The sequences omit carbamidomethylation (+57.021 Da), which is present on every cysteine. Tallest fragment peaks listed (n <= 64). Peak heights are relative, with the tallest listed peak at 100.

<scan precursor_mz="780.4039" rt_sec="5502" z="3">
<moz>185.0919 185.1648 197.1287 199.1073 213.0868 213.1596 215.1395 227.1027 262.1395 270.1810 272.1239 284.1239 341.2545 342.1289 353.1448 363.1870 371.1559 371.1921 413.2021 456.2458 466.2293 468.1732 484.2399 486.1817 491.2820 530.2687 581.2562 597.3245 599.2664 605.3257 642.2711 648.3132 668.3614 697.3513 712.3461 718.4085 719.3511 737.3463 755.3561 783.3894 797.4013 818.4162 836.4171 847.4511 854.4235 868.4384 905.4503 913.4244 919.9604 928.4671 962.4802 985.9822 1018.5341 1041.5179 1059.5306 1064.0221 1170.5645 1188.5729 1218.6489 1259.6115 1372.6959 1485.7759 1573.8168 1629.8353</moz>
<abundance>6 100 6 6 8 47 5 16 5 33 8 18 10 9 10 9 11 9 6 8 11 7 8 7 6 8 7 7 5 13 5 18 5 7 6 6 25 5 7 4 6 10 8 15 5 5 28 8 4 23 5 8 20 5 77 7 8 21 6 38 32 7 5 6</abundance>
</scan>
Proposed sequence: IVGVDPEGSILAEPDELNKTDK
Confidence in the match: very strong, 99%
Mods: none; Mass error: -0.2 ppm; Intensity explained: 71%; Bonds covered: 17 of 21; Protein's organism: Dicentrarchus labrax
Peaks accounted for:
* 185.0919 = internal DP-CO
* 185.1648 = a2
* 199.1073 = internal PE-CO
* 213.0868 = internal DP
* 213.1596 = b2
* 227.1027 = internal PE
* 262.1395 = y2
* 270.1810 = b3
* 272.1239 = internal GVD
* 284.1239 = internal PEG
* 342.1289 = internal DPE
* 363.1870 = y3
* 371.1559 = internal PEGS
* 371.1921 = internal VGVD
* 484.2399 = internal PEGSI
* 491.2820 = y4
* 530.2687 = y9++
* 597.3245 = internal PEGSIL
* 605.3257 = y5
* 697.3513 = internal PDELNK
* 718.4085 = y6
* 836.4171 = b9-H2O
* 847.4511 = y7
* 854.4235 = b9
* 919.9604 = y17-NH3++
* 928.4671 = y17++
* 962.4802 = y8
* 985.9822 = y18++
* 1041.5179 = y9-H2O
* 1059.5306 = y9
* 1064.0221 = y20++
* 1170.5645 = y10-H2O
* 1188.5729 = y10
* 1259.6115 = y11
* 1372.6959 = y12
* 1485.7759 = y13
* 1629.8353 = y15

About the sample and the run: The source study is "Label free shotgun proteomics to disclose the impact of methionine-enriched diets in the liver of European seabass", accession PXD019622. Taxon: Dicentrarchus labrax. The sample: material: liver; time: 85 days of feeding. The digesting enzyme was trypsin. Which instrument? Q Exactive.